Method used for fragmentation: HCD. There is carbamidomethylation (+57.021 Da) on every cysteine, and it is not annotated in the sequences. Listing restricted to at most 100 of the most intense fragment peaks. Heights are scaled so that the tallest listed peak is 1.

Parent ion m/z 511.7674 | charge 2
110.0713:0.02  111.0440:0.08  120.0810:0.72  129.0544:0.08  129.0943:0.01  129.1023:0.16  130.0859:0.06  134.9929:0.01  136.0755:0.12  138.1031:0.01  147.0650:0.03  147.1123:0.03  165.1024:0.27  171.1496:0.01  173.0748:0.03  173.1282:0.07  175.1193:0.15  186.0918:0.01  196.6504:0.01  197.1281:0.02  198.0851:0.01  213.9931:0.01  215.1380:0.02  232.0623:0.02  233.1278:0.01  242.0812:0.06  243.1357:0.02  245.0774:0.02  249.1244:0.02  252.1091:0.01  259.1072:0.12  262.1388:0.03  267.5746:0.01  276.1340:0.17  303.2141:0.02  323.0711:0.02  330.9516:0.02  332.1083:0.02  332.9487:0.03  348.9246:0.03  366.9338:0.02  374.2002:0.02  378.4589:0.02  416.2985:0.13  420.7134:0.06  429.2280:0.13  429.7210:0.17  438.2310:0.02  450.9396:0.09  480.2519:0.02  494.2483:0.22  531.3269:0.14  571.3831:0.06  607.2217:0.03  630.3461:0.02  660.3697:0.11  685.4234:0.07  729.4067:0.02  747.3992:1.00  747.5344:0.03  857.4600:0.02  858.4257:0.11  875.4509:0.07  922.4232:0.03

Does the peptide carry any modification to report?
Modifications to report: none.

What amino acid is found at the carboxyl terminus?
Arginine, symbol R.

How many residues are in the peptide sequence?
Its length is 8 residues.

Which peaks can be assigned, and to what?
- y1, 175.1193
- y2, 303.2141
- y3, 416.2985
- y4, 531.3269
- y5, 660.3697
- y6, 747.3992
- y6^2+, 374.2002
- y7, 875.4509
- y7^2+, 438.2310
- b2, 276.1340
- y7-H2O, 857.4600
- y7-NH3, 858.4257
- y7-H2O^2+, 429.2280
- y7-NH3^2+, 429.7210
- b2-NH3, 259.1072
- int(ED), 245.0774
- int(SED), 332.1083
- imm. F, 120.0810

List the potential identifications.
FQSEDLKR
Probability correct: 99%

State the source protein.
Zinc finger protein 704 (ZNF704, Q6ZNC4), residues 5 to 12.